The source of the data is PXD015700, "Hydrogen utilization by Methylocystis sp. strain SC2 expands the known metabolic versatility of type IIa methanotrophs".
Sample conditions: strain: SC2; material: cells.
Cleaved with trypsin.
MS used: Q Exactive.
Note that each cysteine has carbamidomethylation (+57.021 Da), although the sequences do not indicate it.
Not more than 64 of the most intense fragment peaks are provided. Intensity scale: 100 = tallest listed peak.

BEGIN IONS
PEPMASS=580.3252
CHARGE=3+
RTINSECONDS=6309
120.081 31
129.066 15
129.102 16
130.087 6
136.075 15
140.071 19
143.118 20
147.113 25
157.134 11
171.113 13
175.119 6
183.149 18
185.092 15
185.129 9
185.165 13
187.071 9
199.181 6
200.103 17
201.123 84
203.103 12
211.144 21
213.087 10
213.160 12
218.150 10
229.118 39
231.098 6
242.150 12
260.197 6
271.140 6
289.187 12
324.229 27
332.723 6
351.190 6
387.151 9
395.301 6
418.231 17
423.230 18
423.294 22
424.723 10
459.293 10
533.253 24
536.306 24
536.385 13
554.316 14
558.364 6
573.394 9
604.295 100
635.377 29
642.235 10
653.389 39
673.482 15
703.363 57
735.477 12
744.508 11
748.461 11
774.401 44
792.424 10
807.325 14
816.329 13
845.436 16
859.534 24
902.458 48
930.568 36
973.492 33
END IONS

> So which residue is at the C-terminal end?
It is lysine (K).

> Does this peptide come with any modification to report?
No, nothing to report.

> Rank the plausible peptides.
ETPLLVIAGAAVADEAAK
Certainty: 0.99
Other contenders: n/a

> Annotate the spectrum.
604.30 y6+ | 201.12 y2-NH3+ | 703.36 y7+ | 902.46 y10+ | 774.40 y8+ | 653.39 b6+ | 973.49 y11+ | 635.38 b6-H2O+ | 324.23 internal-PLL | 147.11 y1+ | 533.25 y5+ | 536.31 b5-H2O+ | 423.29 internal-PLLV | 211.14 internal-PL | 143.12 internal-AV-CO | 183.15 internal-PL-CO | 418.23 y4+ | 200.10 internal-AGA | 129.10 y1-H2O+ | 845.44 y9+ | 129.07 internal-AG | 554.32 b5+ | 171.11 internal-AV | 185.17 internal-LV-CO | 536.39 internal-PLLVI | 203.10 a2+ | 213.16 internal-LV | 289.19 y3+ | 242.15 internal-IAG | 748.46 b7-H2O+ | 157.13 internal-IA-CO | 213.09 b2-H2O+ | 218.15 y2+ | 185.13 internal-IA | 187.07 internal-AD | 387.15 internal-ADEA | 271.14 internal-AGAA | 231.10 b2+ | 130.09 y1-NH3+